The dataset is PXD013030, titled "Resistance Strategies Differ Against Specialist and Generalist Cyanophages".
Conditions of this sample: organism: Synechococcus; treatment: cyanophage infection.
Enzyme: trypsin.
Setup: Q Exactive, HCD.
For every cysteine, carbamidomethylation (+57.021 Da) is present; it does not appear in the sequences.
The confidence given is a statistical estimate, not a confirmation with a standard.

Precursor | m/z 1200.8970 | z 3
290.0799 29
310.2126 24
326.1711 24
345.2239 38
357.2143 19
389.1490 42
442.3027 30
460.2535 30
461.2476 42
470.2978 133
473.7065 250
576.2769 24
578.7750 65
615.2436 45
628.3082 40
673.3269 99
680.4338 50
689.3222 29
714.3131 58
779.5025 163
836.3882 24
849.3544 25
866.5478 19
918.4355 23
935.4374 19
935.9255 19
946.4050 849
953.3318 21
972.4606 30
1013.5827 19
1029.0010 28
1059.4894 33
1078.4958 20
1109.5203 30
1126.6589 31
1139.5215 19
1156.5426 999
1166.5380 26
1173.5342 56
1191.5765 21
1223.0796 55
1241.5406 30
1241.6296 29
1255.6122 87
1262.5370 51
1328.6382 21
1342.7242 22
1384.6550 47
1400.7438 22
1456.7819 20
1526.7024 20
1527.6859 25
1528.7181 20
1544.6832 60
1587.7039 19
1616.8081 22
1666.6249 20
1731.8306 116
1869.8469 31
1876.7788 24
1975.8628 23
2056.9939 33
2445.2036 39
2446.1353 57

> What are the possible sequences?
KLDIPLVSM(ox)LDTNCDPDLCEVPIPCNDDAVR
Match confidence: 99%
Other contenders: none

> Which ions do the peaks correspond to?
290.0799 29 int CE
310.2126 24 int PLV
326.1711 24 int DIP
345.2239 38 y3
357.2143 19 b3
389.1490 42 int DLC
442.3027 30 a4
460.2535 30 y4
461.2476 42 n/a
470.2978 133 b4
473.7065 250 y8(2+)
576.2769 24 n/a
578.7750 65 y10(2+)
615.2436 45 int PDLCE
628.3082 40 y11(2+)
673.3269 99 n/a
680.4338 50 b6
689.3222 29 y6
714.3131 58 int PDLCEV
779.5025 163 b7
836.3882 24 n/a
849.3544 25 y7
866.5478 19 n/a
918.4355 23 n/a
935.4374 19 y16(2+)
935.9255 19 n/a
946.4050 849 y8
953.3318 21 n/a
972.4606 30 b17(2+)
1013.5827 19 n/a
1029.0010 28 b18(2+)
1059.4894 33 y9
1078.4958 20 n/a
1109.5203 30 n/a
1126.6589 31 b10
1139.5215 19 y10-NH3
1156.5426 999 y10
1166.5380 26 n/a
1173.5342 56 b20(2+)
1191.5765 21 n/a
1223.0796 55 b21(2+)
1241.5406 30 n/a
1241.6296 29 n/a
1255.6122 87 y11
1262.5370 51 n/a
1328.6382 21 n/a
1342.7242 22 b12
1384.6550 47 y12
1400.7438 22 n/a
1456.7819 20 b13
1526.7024 20 n/a
1527.6859 25 n/a
1528.7181 20 n/a
1544.6832 60 y13
1587.7039 19 n/a
1616.8081 22 b14
1666.6249 20 n/a
1731.8306 116 b15
1869.8469 31 y16
1876.7788 24 n/a
1975.8628 23 n/a
2056.9939 33 b18
2445.2036 39 n/a
2446.1353 57 n/a

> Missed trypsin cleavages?
1 skipped, after K1.

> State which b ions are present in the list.
b3, b4, b6, b7, b10, b12, b13, b14, b15, b17, b18, b20 and b21.